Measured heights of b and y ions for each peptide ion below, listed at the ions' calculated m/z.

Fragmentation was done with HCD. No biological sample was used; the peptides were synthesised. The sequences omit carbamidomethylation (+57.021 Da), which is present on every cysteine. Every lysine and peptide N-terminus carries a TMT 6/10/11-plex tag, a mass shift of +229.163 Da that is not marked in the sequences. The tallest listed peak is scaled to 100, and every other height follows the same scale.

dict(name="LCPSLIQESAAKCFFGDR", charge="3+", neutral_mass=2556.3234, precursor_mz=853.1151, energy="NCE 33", mz_values=[175.119,343.254,503.285,1028.030,1192.113,1108.046,694.353,800.454,913.538,879.005,687.370,822.904,615.319,959.021,347.167,494.236,579.800,1170.639,650.837,758.874,1032.555,979.504,641.304,935.988,1041.596,1106.089,1158.593,1328.708,1399.745,1516.742,1644.800,1134.600,290.146], intensity_values=[100,71,63,63,59,51,47,47,32,27,13,13,11,11,10,10,10,10,8,8,8,7,5,5,5,5,5,4,4,4,4,3,2], ann=["y1","b1","b2","y16^2+","b17^2+","y17^2+","y10^2+","b5","b6","b12^2+","b4","y12^2+","y8^2+","b13^2+","y3","y4","y7^2+","b8","y9^2+","y11^2+","b14^2+","y15^2+","y5","y14^2+","b7","b15^2+","y7","b10","b11","y11","y12","b16^2+","y2"])

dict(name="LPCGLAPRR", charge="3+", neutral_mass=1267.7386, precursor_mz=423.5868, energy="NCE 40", mz_values=[343.254,463.753,175.119,657.359,428.273,415.227,214.640,499.310,600.338,250.159,669.415,335.211,829.446,926.499,306.701,440.307,547.821,612.394,331.220,841.480], intensity_values=[100,70,51,38,16,9,8,8,8,7,6,4,4,3,2,2,2,2,1,1], ann=["b1","y8^2+","y1","b4","y3","y7^2+","y3^2+","y4","b3","y4^2+","y6","y6^2+","y7","y8","y5^2+","b2","b8^2+","y5","y2","b6"])

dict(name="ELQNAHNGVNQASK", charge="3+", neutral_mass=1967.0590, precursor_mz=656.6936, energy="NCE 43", mz_values=[714.398,785.435,600.355,463.308,534.345,472.297,518.772,359.213,776.446,547.283,461.751,376.276,662.403,932.536,922.494,1046.579,653.839,596.817,875.515,1036.537], intensity_values=[100,94,59,54,47,37,37,35,34,33,31,30,18,11,7,7,6,3,3,2], ann=["b4","b5","b3","y2","y3","b2","b7^2+","b1","y5","b8^2+","b6^2+","y1","y4","y7","b6","y8","b10^2+","b9^2+","y6","b7"])

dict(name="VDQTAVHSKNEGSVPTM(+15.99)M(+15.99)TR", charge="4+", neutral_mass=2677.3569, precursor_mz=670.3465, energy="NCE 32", mz_values=[637.683,604.660,768.338,384.673,744.409,556.642,843.477,849.921,490.772,575.649,612.636,956.020,918.451,513.628,673.372,475.614,444.266,534.288,906.486,572.324,806.405,1011.460,175.119,967.985,862.970,867.406,954.438,434.207,506.234,703.716,423.202,669.338,712.917,835.422,329.239], intensity_values=[100,90,75,64,60,56,56,42,33,31,28,27,25,23,22,21,18,17,16,12,11,8,7,6,5,5,5,4,4,4,3,3,3,3,2], ann=["b14^3+","b13^3+","y6","y6^2+","b5","b11^3+","b6","y13^2+","b7^2+","b12^3+","y14^3+","b14^2+","y14^2+","b10^3+","b4","b9^3+","b2","b8^2+","b13^2+","b3","y12^2+","y9","y1","y15^2+","b12^2+","y7","y8","y7^2+","y9^2+","b16^3+","y3","y16^3+","b9^2+","b19^3+","b1"])

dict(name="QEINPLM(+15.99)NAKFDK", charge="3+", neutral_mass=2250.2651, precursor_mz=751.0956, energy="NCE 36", mz_values=[714.398,376.276,487.271,600.355,358.229,638.371,533.837,590.858,924.535,491.303,769.444,995.629,498.318,938.506,1180.709,811.451,826.466,947.529,1066.666,664.376,807.458,883.008,1071.571,1327.744], intensity_values=[100,83,69,46,37,31,22,19,17,15,14,12,10,10,10,8,7,7,7,3,3,3,2,2], ann=["b4","y1","b2","b3","b1","y3","y5^2+","y6^2+","b6","y2","y9^2+","y4","y4^2+","b12^2+","y6","b5","y10^2+","y12^2+","y5","y7^2+","b10^2+","y11^2+","b7","y7"])